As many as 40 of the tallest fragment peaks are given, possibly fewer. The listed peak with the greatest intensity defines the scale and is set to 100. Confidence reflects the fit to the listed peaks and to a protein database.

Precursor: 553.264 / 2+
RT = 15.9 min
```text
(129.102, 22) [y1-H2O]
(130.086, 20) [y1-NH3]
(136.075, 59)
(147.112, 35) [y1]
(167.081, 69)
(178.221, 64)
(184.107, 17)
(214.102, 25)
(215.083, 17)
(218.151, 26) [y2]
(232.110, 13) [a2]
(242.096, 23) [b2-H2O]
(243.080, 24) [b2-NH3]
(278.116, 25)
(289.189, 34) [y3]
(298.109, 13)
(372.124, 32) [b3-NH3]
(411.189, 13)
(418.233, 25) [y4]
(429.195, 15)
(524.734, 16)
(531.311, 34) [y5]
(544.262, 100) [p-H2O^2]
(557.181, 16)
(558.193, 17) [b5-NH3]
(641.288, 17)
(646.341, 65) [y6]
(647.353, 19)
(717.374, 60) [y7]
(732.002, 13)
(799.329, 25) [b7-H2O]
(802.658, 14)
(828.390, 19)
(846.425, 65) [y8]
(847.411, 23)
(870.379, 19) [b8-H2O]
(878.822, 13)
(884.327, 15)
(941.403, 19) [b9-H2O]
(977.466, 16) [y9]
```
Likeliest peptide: QMEADLEAAK (prob. 99%)
Chemical formula: C45H76N12O18S
Calculated monoisotopic mass: 1104.5121 Da
Matched intensity: 58%
Bond coverage: 9 of 9
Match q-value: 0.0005
Source protein: Uncharacterized protein (I4F81_002868, A0ACC3BQN6)
Measured neutral mass: 1104.513 Da
Residues whose order the peaks leave open: none

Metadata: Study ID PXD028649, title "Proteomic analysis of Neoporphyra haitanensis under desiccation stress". Derived from Pyropia haitanensis. Recorded for this sample: material: thalli; treatment: desiccation to 5% relative water content. The protease here was trypsin. Acquisition: HCD on Orbitrap Fusion Lumos.